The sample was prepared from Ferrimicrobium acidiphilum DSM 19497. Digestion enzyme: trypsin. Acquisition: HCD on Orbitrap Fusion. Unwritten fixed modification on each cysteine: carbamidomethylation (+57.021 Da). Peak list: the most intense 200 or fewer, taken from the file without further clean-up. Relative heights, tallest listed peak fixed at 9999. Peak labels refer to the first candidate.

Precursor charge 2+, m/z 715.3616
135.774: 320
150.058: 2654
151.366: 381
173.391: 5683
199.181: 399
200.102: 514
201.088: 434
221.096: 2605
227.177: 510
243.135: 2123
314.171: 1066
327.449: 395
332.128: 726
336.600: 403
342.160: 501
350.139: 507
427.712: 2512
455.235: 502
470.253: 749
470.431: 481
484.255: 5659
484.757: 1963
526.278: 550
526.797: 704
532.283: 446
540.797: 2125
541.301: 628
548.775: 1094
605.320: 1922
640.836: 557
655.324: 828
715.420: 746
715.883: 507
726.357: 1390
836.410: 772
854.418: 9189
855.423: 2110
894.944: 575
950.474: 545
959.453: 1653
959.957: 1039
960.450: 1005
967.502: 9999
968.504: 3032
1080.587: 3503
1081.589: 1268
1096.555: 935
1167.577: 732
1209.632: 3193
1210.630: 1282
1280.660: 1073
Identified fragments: 150.058 [y1] | 199.181 [int IL-CO] | 200.102 [int AQ] | 201.088 [int AE] | 221.096 [y2] | 227.177 [int IL] | 243.135 [int LE] | 314.171 [int LEA] | 332.128 [y3-H2O] | 350.139 [y3] | 427.712 [b8^2] | 484.255 [b9^2] | 484.757 [b9^2 isotope] | 526.278 [b5] | 532.283 [b10-NH3^2] | 540.797 [b10^2] | 541.301 [b10^2 isotope] | 605.320 [b11^2] | 640.836 [b12^2] | 655.324 [b6] | 726.357 [b7] | 836.410 [b8-H2O] | 854.418 [b8] | 855.423 [b8 isotope] | 950.474 [b9-NH3] | 967.502 [b9] | 968.504 [b9 isotope] | 1080.587 [b10] | 1081.589 [b10 isotope] | 1209.632 [b11] | 1210.630 [b11 isotope] | 1280.660 [b12]
Call: IGHFAEAQILEAM, very high
Elemental formula: C64H100N16O19S
Calculated monoisotopic mass: 1428.7071 Da
Cleavages seen: 8 of 12
Precursor neutral mass: 1428.709 Da
Specificity: one end was not made by the enzyme
Stretches of unproven order: I1-A5